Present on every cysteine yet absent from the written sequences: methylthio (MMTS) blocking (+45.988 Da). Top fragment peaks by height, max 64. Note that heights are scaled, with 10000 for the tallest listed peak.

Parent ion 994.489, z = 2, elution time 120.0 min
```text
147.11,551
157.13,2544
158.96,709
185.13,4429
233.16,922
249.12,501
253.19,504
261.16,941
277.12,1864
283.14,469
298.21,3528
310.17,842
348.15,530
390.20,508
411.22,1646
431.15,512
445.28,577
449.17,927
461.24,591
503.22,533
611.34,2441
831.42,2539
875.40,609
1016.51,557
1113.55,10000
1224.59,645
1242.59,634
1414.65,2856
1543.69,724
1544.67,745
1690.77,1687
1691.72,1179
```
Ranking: {"AIIFEGDEPGQGYSITYK": "99%"}
Modified residues: none; Molecular formula: C91H134N20O30; Theoretical neutral mass: 1986.9575 Da; Bond coverage: 12 of 17; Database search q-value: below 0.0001; Protein: Acetyl-coenzyme A synthetase 1 (ACS1, Q01574); Protein positions: 150-167; Species: Saccharomyces cerevisiae
Labelled peaks: {"147.11": "y1", "157.13": "a2", "185.13": "b2", "233.16": "internal-IF-CO", "249.12": "internal-FE-CO", "261.16": "internal-IF", "277.12": "internal-FE", "283.14": "internal-PGQ", "298.21": "b3", "310.17": "y2", "390.20": "internal-IFE", "411.22": "y3", "445.28": "b4", "449.17": "internal-FEGD", "503.22": "internal-PGQGY", "611.34": "y5", "831.42": "y7", "875.40": "b8", "1016.51": "y9", "1113.55": "y10", "1224.59": "y11-H2O", "1242.59": "y11", "1414.65": "y13", "1543.69": "y14", "1690.77": "y15"}

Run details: In terms of species, the sample is from Saccharomyces cerevisiae. Sample details: material: whole cell lysate, affinity pulldown eluate; medium: YPD; time: mid-exponential phase. Digestion: trypsin. What were the spectra measured on? Q Exactive.